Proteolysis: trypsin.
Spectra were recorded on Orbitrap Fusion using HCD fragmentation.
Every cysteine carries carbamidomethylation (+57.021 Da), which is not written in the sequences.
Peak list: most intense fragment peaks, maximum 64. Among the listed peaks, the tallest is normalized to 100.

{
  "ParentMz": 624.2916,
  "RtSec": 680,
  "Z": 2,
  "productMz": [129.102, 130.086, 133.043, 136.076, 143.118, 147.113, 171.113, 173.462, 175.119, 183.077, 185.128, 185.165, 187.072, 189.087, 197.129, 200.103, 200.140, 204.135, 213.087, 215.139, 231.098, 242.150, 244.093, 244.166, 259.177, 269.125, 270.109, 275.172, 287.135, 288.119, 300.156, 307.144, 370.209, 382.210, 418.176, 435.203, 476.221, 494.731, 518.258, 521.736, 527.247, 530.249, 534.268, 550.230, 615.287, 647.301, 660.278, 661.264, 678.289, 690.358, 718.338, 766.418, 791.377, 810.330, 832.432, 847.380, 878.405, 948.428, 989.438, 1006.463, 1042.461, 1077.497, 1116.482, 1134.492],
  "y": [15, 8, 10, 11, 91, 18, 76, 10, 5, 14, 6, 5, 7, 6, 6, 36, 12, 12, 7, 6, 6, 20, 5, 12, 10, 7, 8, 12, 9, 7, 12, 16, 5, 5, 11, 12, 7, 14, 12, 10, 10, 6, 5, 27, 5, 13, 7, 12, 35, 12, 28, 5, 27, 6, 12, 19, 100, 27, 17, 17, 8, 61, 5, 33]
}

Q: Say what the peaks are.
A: {"y1": 147.113, "y2": 204.135, "y3": 275.172, "y5": 518.258, "y6": 647.301, "y7": 718.338, "y8": 847.380, "y9": 948.428, "y11": 1134.492, "b2": 171.113, "b3": 300.156, "b5": 530.249, "y1-H2O": 129.102, "y1-NH3": 130.086, "y11-H2O": 1116.482, "a2": 143.118, "precursor-H2O^2": 615.287, "internal GET-H2O": 270.109, "internal GET": 288.119}

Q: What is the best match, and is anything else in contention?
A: IGETEAENEAGK
How sure: very strong

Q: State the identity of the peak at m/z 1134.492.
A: The ion y11 gives the peak at m/z 1134.492; it corresponds to the last 11 residues (GETEAENEAGK), charge 1+.

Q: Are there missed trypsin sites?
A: Zero.